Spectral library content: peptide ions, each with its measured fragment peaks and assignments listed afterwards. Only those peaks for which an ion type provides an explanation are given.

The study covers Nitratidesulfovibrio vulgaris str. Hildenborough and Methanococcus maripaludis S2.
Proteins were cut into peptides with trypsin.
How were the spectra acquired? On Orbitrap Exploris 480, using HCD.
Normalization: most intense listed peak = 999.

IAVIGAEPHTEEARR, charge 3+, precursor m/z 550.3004
110.072 19 immonium H
143.118 23 int(AV-CO)
157.134 152 a2
171.113 26 int(AV)
175.120 86 y1
185.129 348 b2
185.164 87 int(VI-CO)
213.160 24 int(VI)
235.120 19 int(PH)
242.151 12 int(IGA)
284.198 137 b3
341.220 12 int(AVIG)
402.259 20 y3
455.902 14 y12^3+
489.253 18 y8-H2O^2+
489.744 39 y8-NH3^2+
498.257 321 y8^2+
531.304 20 y4
562.779 39 y9^2+
598.296 85 y10^2+
617.804 29 y11-H2O^2+
618.296 64 y11-NH3^2+
626.807 999 y11^2+
674.347 27 y12-H2O^2+
674.840 58 y12-NH3^2+
683.350 765 y12^2+
723.880 19 y13-H2O^2+
724.376 36 y13-NH3^2+
732.884 502 y13^2+
744.368 10 y6-NH3
768.403 320 y14^2+
978.481 29 y8-NH3
995.507 25 y8
Estimated confidence: 0.99

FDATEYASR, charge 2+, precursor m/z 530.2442
102.055 26 immonium E
120.081 999 immonium F
136.076 24 immonium Y
145.098 34 int(AT-CO)
155.083 21 int(AT-H2O)
158.093 16 y1-NH3
173.093 42 int(AT)
175.120 95 y1
231.097 26 int(TE)
235.109 359 a2
245.124 24 y2-NH3
262.151 42 y2
263.104 601 b2
316.166 20 y3-NH3
333.190 118 y3
334.142 104 b3
363.678 15 y6^2+
390.190 54 y7-H2O^2+
417.176 59 b4-H2O
435.190 19 b4
447.700 37 y8-H2O^2+
479.231 23 y4-NH3
496.254 453 y4
521.234 24 parent-H2O^2+
607.287 62 y5-H2O
625.297 510 y5
708.335 33 y6-H2O
726.345 612 y6
779.370 89 y7-H2O
797.383 944 y7
894.399 89 y8-H2O
912.410 550 y8
Estimated confidence: 0.99

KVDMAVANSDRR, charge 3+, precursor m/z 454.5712
101.108 33 a1
104.053 35 immonium M
112.087 32 immonium R-NH3
166.114 119 y2^2+
175.120 310 y1
210.160 29 b2-H2O
219.080 32 int(DM-CO)
247.075 39 int(DM)
318.111 61 int(DMA)
331.221 163 y2
343.198 29 b3
409.220 39 y7^2+
417.182 73 int(VDMA)
444.736 93 y8^2+
448.896 239 parent-NH3^3+
510.258 423 y9^2+
545.273 29 b5
558.771 33 y10-H2O^2+
559.260 49 y10-NH3^2+
567.772 999 y10^2+
608.797 34 y11-NH3^2+
617.306 855 y11^2+
630.300 46 y5-NH3
701.335 104 y6-NH3
718.362 35 y6
800.404 39 y7-NH3
Estimated confidence: 0.99